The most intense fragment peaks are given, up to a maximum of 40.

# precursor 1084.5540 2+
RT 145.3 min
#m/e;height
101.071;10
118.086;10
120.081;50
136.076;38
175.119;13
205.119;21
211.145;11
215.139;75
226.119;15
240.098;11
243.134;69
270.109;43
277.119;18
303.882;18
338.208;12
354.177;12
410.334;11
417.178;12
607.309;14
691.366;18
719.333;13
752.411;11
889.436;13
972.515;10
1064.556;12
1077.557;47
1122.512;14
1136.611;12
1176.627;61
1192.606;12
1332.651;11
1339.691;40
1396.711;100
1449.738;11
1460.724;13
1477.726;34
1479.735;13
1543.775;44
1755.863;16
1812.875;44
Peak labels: 118.086 (y(1)) | 205.119 (y(2)) | 691.366 (y(6)) | 1077.557 (y(9)) | 1176.627 (y(10)) | 1339.691 (y(11)) | 1396.711 (y(12)) | 1543.775 (y(13)) | 1755.863 (y(15)) | 1812.875 (y(16)) | 243.134 (b(2)) | 1477.726 (b(13)) | 338.208 (b(3)-H2O) | 607.309 (b(6)-H2O) | 215.139 (a(2)) | 1449.738 (a(13)) | 211.145 (internal PL) | 270.109 (internal GPD) | 277.119 (internal FE) | 417.178 (internal GPDF) | 120.081 (F immonium) | 136.076 (Y immonium)
Possible peptides:
1. ELLGPDFGYVTREPLFESV (prob. 0.99)
Modified residues: none
Intensity explained: 78%
Protein: Protein-arginine deiminase type-2 (PADI2, Q9Y2J8)
Residues: 384-402
Order taken from the database: E1-L2, P5-D6, T11-E13, P14-E17

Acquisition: The sample material stems from Homo sapiens. Recorded for this sample: material: stimulated saliva; extract: LysC and trypsin digest; method: nano-LC C18 reversed phase, Q Exactive HF, top12 DDA HCD. Dissociation method: HCD.